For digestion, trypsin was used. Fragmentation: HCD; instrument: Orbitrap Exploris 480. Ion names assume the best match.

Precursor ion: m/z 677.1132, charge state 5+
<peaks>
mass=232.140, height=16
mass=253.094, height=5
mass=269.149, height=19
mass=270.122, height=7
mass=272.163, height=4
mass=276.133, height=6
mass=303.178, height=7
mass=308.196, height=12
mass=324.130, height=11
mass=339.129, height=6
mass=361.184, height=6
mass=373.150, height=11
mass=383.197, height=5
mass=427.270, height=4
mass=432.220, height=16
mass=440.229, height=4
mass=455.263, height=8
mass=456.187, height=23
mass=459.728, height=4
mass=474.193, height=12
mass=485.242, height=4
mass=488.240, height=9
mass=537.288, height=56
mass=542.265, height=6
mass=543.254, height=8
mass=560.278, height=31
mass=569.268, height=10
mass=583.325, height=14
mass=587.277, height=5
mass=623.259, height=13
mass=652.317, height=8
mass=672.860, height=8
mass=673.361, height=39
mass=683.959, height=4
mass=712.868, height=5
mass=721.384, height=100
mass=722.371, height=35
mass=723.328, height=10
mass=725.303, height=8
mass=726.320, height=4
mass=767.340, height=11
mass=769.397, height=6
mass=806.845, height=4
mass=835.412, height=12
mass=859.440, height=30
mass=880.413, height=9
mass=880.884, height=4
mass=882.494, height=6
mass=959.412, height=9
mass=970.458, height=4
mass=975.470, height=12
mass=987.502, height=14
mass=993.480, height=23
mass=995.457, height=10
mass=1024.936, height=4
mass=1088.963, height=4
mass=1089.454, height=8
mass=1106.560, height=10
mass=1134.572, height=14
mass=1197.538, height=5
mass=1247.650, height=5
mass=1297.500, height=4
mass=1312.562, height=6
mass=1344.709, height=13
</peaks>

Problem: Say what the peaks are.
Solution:
y4++ 269.15
y2+ 303.18
b3+ 324.13
y3+ 440.23
b9-H2O++ 459.73
b10-H2O++ 488.24
y4+ 537.29
b6+ 623.26
y5+ 652.32
y12++ 725.30
y19+++ 726.32
y6+ 767.34
y13++ 806.85
b8+ 835.41
y7+ 880.41
y16++ 959.41
b10-H2O+ 975.47
b10+ 993.48
y8+ 995.46
y17++ 1024.94
y19++ 1088.96
b11+ 1106.56
y10+ 1197.54
y11+ 1312.56

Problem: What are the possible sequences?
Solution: DAHPMAVLTGLVGAMSAFYHDAMDIDDPHQR [high]
Probable second peptide in the scan: DAWTLPPLFQWLQAEGR/3 at m/z 676.68, with y2+ 232.14, y3+ 361.18, b3+ 373.15, y4+ 432.22, y5+ 560.28, y6+ 673.36, y7+ 859.44, y8+ 987.50, y9+ 1134.57, y10+ 1247.65, y11+ 1344.71